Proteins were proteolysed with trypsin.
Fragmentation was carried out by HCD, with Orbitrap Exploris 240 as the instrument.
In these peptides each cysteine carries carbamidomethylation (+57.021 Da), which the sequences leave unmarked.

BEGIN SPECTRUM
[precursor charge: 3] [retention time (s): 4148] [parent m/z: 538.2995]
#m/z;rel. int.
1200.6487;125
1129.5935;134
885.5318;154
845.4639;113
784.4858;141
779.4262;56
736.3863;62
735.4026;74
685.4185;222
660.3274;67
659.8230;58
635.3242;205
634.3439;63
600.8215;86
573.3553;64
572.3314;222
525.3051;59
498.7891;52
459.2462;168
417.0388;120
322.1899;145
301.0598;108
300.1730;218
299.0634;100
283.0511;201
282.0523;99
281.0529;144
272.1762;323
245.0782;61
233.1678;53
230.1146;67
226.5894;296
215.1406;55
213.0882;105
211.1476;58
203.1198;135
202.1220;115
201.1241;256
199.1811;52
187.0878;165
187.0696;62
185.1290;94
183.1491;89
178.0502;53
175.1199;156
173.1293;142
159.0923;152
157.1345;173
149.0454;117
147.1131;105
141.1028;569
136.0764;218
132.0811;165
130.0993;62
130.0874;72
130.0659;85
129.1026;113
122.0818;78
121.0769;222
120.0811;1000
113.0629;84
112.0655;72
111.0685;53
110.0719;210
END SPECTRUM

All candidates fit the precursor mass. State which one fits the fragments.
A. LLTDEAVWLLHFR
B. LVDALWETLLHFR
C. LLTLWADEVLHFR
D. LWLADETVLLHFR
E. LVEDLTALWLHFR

Answer: D, LWLADETVLLHFR. Count of matched b and y ions: 5 for A, 5 for B, 4 for C, 11 for D and 4 for E.

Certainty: near certain, 99%
Assignments:
  175.1199 y1 +R
  322.1899 y2 +F
  459.2462 y3 +H
  572.3314 y4 +L
  685.4185 y5 +L
  784.4858 y6 +V
  885.5318 y7 +T
  1129.5935 y9 +DE
  1200.6487 y10 +A
  600.8215 y10^2
  300.1730 b2 +LW
  498.7891 y8-H2O^2
  272.1762 a2
  110.0719 Imm-H
  120.0811 Imm-F
  159.0923 Imm-W